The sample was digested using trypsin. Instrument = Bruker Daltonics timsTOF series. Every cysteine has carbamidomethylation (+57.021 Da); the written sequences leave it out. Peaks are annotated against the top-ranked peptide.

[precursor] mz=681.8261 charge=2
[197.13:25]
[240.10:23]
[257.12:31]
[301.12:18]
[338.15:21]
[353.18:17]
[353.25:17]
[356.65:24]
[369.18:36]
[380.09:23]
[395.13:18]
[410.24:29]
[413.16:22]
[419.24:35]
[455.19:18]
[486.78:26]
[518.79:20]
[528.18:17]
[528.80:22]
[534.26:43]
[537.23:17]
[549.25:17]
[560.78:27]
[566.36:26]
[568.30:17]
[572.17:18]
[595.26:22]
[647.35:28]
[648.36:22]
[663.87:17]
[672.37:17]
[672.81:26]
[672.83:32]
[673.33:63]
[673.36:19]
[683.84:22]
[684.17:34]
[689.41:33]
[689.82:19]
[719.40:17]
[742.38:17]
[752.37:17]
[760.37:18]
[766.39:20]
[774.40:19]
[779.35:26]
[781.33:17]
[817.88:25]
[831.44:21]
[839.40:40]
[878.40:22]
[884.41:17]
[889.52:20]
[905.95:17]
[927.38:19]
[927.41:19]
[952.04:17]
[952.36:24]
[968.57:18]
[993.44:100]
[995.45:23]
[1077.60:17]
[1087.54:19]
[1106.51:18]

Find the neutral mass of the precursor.
M = (m/z − 1.00728) × 2 = 1361.638 Da.

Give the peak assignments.
m/z 419.24: y3 +LMR
m/z 534.26: y4 +D
m/z 647.35: y5 +L
m/z 878.40: y7 +CA
m/z 993.44: y8 +D
m/z 1106.51: y9 +L
m/z 257.12: b2 +QQ
m/z 240.10: b2-NH3
m/z 353.18: b3-NH3
m/z 927.38: b8-NH3
m/z 672.83: precursor-H2O++

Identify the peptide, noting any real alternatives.
QQLDCALDLMR (prob. 99%)

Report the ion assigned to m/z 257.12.
The peak at m/z 257.12 belongs to b2, i.e. the first 2 residues (QQ), charge 1+.

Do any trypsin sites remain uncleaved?
Zero missed sites.

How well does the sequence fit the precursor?
A theoretical m/z of 681.8289 puts the error at -4.0 ppm.

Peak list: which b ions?
b2.